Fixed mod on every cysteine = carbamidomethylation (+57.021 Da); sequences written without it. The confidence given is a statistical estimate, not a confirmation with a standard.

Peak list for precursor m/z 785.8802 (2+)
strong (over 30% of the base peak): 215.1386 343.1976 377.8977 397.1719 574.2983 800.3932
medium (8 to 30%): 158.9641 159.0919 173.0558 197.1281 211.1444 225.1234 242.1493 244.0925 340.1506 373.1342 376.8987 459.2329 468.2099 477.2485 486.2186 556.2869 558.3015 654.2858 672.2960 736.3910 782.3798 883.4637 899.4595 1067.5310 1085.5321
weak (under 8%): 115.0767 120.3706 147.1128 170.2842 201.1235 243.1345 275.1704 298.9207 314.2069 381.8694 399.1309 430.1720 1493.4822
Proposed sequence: EIDGAWVPEPW[+15.9949]GAK (75%)
Neutral mass: 1569.746 Da
Peak annotations: 800.3932 [y(7)], 574.2983 [y(5)], 215.1386 [a(2)], 397.1719 [b(4)-H2O], 225.1234 [b(2)-H2O], 899.4595 [y(8)], 1085.5321 [y(9)], 782.3798 [y(7)-H2O], 340.1506 [b(3)-H2O], 159.0919 [immonium W], 654.2858 [b(6)-H2O], 197.1281 [internal VP], 468.2099 [b(5)-H2O], 244.0925 [internal DGA], 1067.5310 [y(9)-H2O], 459.2329 [y(4)-H2O], 173.0558 [internal DG], 672.2960 [b(6)], 477.2485 [y(4)], 486.2186 [b(5)], 201.1235 [y(2)-NH3], 275.1704 [y(3)], 147.1128 [y(1)], 430.1720 [internal DGAW], 243.1345 [b(2)]

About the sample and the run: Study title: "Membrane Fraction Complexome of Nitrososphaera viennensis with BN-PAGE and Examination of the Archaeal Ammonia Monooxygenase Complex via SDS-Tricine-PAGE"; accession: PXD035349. The sample was prepared from Nitrososphaera viennensis EN76. Membrane fractions were isolated by ultracentrifugation, solubilised with DDM and separated by 3-12% BN-PAGE or 15% SDS-Tricine-PAGE. Gel bands were reduced, alkylated and digested with trypsin, chymotrypsin or GluC, then desalted on C18 StageTips. Analysis by nanoLC-MS/MS on a Q Exactive HF-X with HCD. Experimental condition: strain: EN76; material: membrane fraction; medium: freshwater medium with ammonium chloride and pyruvate; setting: continuous bioreactor culture; extract: n-dodecyl-beta-D-maltoside solubilised membrane proteins, gel bands. Proteolysis was carried out with trypsin. These are deconvoluted peaks, so an ion of higher charge, the precursor included, can appear at its 1+ m/z.